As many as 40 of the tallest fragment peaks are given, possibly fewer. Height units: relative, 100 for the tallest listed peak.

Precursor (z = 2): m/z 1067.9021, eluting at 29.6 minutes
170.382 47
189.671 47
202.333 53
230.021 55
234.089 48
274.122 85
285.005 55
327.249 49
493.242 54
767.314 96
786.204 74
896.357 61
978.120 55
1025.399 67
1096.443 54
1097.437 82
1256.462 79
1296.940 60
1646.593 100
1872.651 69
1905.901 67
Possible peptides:
- LC[+57.0215]TNEC[+57.0215]TC[+57.0215]AEENC[+57.0215]SMQK - confident, 99%
Mods: carbamidomethylation on C2, carbamidomethylation on C6, carbamidomethylation on C8 and carbamidomethylation on C13
Calculated monoisotopic mass: 2133.7894 Da
Precursor error: +0.1 ppm
Matched intensity: 44%
Bonds covered: 8 of 16
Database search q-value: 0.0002
Precursor neutral mass: 2133.790 Da
Order not fixed by the main ion series: L1-C2, T3-N4, E5-T7, N12-C13, S14-K17
Identified fragments: 274.122 b2; 493.242 y4; 767.314 y6; 896.357 y7; 1025.399 y8; 1096.443 y9; 1256.462 y10; 1646.593 y13

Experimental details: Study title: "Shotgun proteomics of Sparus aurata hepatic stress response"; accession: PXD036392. Sample source (organism): Sparus aurata. Conditions of this sample: material: liver; trial: net handling; time: 45 days. The protein sample was treated with trypsin for digestion. Source instrument: Q Exactive.